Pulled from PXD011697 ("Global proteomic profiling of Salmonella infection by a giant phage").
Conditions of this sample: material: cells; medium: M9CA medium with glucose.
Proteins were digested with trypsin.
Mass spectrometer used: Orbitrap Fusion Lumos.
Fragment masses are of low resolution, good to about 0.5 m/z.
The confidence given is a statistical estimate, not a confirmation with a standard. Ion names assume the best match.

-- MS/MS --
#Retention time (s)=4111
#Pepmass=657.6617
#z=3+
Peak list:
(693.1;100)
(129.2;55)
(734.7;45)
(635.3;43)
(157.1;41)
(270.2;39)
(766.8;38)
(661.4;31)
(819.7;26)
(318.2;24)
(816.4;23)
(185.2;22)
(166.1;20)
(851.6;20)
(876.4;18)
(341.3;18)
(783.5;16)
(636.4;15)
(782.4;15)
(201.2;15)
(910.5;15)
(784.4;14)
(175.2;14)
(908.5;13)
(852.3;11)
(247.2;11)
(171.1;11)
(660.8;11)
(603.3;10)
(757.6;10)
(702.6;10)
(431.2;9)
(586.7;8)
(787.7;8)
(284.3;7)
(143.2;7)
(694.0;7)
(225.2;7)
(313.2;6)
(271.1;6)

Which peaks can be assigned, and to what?
mz,ion
175.2,y1
635.3,y5
318.2,y5^2
782.4,y6
910.5,y7
693.1,y11^2
766.8,y12^2
816.4,y13^2
851.6,y14^2
157.1,b2
270.2,b3
341.3,b4
171.1,b4^2
129.2,a2
313.2,a4
636.4,y5 isotope

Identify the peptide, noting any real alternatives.
GVLAVM[Oxidation]PDM[Oxidation]DKFPYTVR
Probability: 99%

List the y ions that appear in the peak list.
y1, y5, y6, y7, y11, y12, y13 and y14.

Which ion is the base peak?
m/z 693.1: y11^2, the last 11 residues (PDMDKFPYTVR), charge 2+.